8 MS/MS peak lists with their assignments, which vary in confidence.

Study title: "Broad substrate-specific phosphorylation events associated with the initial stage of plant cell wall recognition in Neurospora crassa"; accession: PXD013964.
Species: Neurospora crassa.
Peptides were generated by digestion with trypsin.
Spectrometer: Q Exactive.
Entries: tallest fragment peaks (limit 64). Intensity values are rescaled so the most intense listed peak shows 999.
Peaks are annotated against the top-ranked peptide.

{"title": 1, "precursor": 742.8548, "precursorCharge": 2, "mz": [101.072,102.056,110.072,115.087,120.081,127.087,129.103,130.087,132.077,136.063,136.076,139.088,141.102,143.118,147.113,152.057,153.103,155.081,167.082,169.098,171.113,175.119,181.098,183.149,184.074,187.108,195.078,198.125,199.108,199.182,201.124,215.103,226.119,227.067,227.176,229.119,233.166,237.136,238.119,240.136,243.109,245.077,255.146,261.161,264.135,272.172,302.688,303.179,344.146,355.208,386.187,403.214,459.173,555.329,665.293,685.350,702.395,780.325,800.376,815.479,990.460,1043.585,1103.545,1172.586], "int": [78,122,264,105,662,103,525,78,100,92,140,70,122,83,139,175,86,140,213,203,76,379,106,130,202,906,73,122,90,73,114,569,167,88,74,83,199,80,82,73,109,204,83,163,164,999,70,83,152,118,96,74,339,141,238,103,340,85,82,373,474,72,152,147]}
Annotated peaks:
y1	175.12
y2	272.17
y6	800.38
b2	215.10
b3	344.15
b4	459.17
y2-NH3	255.15
y3-H3PO4	355.21
y5-H3PO4	555.33
y6-H3PO4	702.40
y7-H3PO4	815.48
y9-H3PO4	1043.59
a2	187.11
int. II-CO	199.18
int. SL	201.12
int. ED-H2O	227.07
int. II	227.18
int. VE	229.12
int. IF-CO	233.17
int. ED	245.08
int. IF	261.16
immonium E	102.06
immonium F	120.08
Ranked matches:
#1 DVEDIIFSLT[Phospho]PR | 0.85
#2 DVEDIIFS[Phospho]LTPR | 0.15
The site of the modification is ambiguous.
Calculated mass: 1483.6960 Da

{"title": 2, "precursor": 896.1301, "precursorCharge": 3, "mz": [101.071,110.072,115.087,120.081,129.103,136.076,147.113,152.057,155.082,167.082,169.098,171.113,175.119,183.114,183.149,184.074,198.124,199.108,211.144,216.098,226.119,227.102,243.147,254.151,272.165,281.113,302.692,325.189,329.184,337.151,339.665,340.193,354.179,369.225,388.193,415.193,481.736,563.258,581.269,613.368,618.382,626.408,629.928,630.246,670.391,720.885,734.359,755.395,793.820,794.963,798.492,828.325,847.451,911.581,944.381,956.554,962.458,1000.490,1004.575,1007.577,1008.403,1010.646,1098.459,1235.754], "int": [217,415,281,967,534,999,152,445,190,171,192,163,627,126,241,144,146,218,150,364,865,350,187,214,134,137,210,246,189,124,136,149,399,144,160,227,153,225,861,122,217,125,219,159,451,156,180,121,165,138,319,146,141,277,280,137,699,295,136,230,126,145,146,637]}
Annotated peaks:
y1	175.12
y5	613.37
y6	670.39
y7	798.49
y8	911.58
y9	1010.65
y11	1235.75
y11++	618.38
y14++	794.96
y18++	1004.58
b3	415.19
b9	1098.46
b5-H3PO4	581.27
b6-H3PO4++	339.67
b7-H3PO4++	388.19
b9-H3PO4	1000.49
int. GPV	254.15
int. PQV	325.19
int. QPQ	354.18
immonium Q	101.07
Ranked matches:
#1 EREPS[Phospho]PPPQPQQPQVIKGPVIER | 0.99
Calculated mass: 2685.3640 Da

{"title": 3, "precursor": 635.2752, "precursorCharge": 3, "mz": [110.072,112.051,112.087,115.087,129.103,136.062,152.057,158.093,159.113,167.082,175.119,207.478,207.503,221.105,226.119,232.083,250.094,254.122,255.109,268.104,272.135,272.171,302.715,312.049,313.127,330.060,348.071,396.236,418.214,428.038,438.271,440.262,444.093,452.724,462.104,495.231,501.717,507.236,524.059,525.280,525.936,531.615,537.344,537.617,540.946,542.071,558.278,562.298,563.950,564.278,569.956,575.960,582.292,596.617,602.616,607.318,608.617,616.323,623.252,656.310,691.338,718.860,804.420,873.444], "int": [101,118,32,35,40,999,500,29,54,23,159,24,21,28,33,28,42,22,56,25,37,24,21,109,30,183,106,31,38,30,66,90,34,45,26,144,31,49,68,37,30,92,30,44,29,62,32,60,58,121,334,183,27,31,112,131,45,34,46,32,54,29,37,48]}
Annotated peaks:
y1	175.12
y5	562.30
y6	691.34
y7	804.42
y11++	656.31
b2	272.14
y1-NH3	158.09
y8-H3PO4	873.44
y11-H3PO4++	607.32
b2-H2O	254.12
b2-NH3	255.11
b5-H3PO4	495.23
b8-H3PO4++	418.21
b9-H3PO4++	501.72
p-H3PO4+++	602.62
immonium R-NH3	112.09
Ranked matches:
#1 DRGPS[Phospho]PSRS[Phospho]IESSNVR | 0.85
Calculated mass: 1902.7986 Da

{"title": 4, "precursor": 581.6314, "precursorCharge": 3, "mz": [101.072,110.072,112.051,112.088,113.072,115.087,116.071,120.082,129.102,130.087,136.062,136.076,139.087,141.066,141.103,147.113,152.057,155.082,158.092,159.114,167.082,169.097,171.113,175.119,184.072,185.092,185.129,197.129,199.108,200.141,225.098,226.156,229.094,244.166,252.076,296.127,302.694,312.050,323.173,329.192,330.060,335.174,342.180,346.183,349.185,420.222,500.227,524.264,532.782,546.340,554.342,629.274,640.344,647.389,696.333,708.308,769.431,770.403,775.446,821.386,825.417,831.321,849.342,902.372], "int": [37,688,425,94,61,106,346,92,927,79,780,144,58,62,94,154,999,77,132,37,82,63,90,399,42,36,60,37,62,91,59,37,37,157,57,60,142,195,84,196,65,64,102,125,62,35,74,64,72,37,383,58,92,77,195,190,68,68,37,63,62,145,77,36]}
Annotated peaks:
y1	175.12
y5	546.34
y6	647.39
y8	775.45
y1-NH3	158.09
immonium R-NH3	112.09
Ranked matches:
#1 KVSGVTAS[Phospho]ASGATSGVKR | 0.20
#2 KVSGVTASAS[Phospho]GATSGVKR | 0.15
#3 KVSGVT[Phospho]ASASGATSGVKR | 0.15
#4 KVS[Phospho]GVTASASGATSGVKR | 0.05
The site of the modification is ambiguous.

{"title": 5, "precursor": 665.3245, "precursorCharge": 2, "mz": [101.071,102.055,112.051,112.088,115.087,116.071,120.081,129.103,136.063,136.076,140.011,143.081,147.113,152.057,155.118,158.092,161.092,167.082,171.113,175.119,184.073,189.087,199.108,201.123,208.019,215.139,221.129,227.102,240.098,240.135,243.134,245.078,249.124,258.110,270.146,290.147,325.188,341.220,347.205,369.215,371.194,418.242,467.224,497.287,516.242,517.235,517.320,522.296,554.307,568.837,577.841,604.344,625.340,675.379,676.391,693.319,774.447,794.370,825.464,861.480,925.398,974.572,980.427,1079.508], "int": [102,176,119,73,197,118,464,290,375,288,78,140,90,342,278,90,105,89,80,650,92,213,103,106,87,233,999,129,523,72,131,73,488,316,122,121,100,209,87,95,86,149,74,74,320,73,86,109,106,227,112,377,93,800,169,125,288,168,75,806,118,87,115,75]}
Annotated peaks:
y1	175.12
y3	347.21
y4	418.24
y6	604.34
y7	675.38
y8	774.45
y9	861.48
y10	974.57
b2	189.09
y1-NH3	158.09
y11-H3PO4++	522.30
b3-H3PO4	258.11
b4-H3PO4	371.19
a2	161.09
immonium R-NH3	112.09
Ranked matches:
#1 STS[Phospho]ISVASVATAR | 0.95
Calculated mass: 1328.6337 Da

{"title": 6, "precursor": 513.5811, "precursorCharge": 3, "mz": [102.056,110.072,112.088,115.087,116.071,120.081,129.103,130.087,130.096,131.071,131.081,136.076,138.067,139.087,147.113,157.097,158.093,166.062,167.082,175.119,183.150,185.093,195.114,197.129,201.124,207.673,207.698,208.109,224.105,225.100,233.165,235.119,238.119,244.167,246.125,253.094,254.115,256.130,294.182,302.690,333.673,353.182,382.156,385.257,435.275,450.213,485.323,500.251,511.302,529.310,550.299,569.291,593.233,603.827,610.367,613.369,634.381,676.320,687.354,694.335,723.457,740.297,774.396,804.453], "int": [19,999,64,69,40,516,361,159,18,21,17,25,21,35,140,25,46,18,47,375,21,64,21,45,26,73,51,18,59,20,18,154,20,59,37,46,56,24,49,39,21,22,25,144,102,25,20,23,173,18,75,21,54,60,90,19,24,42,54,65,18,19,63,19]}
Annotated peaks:
y1	175.12
y3	385.26
b2	235.12
b7	694.34
y1-NH3	158.09
y5-H3PO4	511.30
y6-H3PO4	610.37
y8-H3PO4	804.45
y12-H3PO4++	603.83
b7-H2O	676.32
int. VG-CO	129.10
int. VG	157.10
int. PS-H2O	167.08
int. PS	185.09
int. PP	195.11
int. PSA-H2O	238.12
int. PSA	256.13
int. PPSA	353.18
int. PPSAF	500.25
immonium H	110.07
immonium R-NH3	112.09
immonium F	120.08
Ranked matches:
#1 HPPSAFGHVGS[Phospho]PLR | 0.95
Calculated mass: 1537.7191 Da

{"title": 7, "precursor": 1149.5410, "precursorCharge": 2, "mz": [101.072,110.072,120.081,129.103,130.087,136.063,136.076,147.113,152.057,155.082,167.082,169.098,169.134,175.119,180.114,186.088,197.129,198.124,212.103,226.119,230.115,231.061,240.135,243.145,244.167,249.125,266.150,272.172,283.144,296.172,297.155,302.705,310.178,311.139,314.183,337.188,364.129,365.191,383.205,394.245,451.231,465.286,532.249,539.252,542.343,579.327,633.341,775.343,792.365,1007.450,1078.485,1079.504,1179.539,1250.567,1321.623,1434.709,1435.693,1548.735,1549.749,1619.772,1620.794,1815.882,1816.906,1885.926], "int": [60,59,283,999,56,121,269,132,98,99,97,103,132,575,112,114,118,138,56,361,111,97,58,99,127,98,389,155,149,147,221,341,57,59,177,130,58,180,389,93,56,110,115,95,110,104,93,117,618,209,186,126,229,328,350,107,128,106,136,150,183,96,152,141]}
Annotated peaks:
y1	147.11
y2	244.17
y11	1321.62
y13	1435.69
b7	792.37
b12	1250.57
y1-H2O	129.10
y1-NH3	130.09
b7-NH3	775.34
a1	101.07
Ranked matches:
#1 QIS[Phospho]INVGAGGSWKWMTGSNPK | 0.65
#2 NPIT[Phospho]GQSARPQNNFSSQDKK via the M+1 peak | 0.05
The evidence is split between these peptides.

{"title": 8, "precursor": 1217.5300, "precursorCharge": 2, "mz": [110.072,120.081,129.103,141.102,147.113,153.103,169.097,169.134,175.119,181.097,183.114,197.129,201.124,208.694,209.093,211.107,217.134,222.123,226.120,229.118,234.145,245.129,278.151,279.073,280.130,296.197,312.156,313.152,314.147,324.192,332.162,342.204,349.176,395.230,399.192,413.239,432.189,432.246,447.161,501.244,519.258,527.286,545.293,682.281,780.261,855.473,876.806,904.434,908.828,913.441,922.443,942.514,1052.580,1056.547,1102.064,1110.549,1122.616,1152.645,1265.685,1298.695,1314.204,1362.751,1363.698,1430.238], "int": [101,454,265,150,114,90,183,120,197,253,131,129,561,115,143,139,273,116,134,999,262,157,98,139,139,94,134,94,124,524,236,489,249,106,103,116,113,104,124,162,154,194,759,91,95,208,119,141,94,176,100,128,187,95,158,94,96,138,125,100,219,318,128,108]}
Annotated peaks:
y1	147.11
y2	234.15
y3	349.18
y5	545.29
b2	229.12
b3	342.20
b4	413.24
y1-H2O	129.10
y5-H2O	527.29
y10-H3PO4	1056.55
b2-H2O	211.11
b3-H2O	324.19
b4-H2O	395.23
a2	201.12
int. AP-CO	141.10
int. AP	169.10
int. PV-CO	169.13
int. PV	197.13
int. PF-CO	217.13
int. PF	245.13
int. T[Phospho]P	279.07
int. PVD	312.16
int. PFS	332.16
immonium H	110.07
immonium F	120.08
Ranked matches:
#1 EVLAPFSMS[Phospho]HTNGRTT[Phospho]PVDSK | 0.45
#2 EVLAPFSMSHT[Phospho]NGRTT[Phospho]PVDSK | 0.20
#3 EVLAPFS[Phospho]MSHTNGRTT[Phospho]PVDSK | 0.15
#4 EVLAPFSMS[Phospho]HTNGRT[Phospho]TPVDSK | 0.05
The site of the modification is ambiguous.